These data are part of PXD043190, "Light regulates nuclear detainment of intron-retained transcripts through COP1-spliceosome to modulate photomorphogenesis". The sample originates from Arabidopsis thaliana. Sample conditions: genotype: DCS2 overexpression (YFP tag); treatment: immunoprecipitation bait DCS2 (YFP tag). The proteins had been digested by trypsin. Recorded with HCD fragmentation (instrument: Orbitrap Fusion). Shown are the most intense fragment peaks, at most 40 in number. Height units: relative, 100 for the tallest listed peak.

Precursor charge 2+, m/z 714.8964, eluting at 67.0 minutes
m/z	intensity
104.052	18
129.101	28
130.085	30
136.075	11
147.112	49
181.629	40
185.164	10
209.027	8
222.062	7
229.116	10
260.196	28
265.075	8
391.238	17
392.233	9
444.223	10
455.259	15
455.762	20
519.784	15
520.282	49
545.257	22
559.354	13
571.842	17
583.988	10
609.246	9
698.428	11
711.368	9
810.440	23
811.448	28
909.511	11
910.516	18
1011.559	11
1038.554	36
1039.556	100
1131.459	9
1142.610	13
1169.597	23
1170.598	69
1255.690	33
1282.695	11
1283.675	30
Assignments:
mz,ion
147.112,y1 +K
260.196,y2 +I
391.238,y3 +M
520.282,y4 +E
444.223,b4
711.368,b7 +PGL
810.440,b8 +V
909.511,b9 +V
455.259,b9^2
1038.554,b10 +E
519.784,b10^2
1169.597,b11 +M
1282.695,b12 +I
129.101,y1-H2O
130.085,y1-NH3
104.052,imm(M)
Possible identities:
#1 TADRPGLVVEMIK [99%]
Modified residues: none; Chemical formula: C62H109N17O19S; Matched intensity: 42%; Cleavages seen: 7 of 12; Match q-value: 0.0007; Specificity: one end was not made by the enzyme; Residues whose order the peaks leave open: T1-R4, P5-L7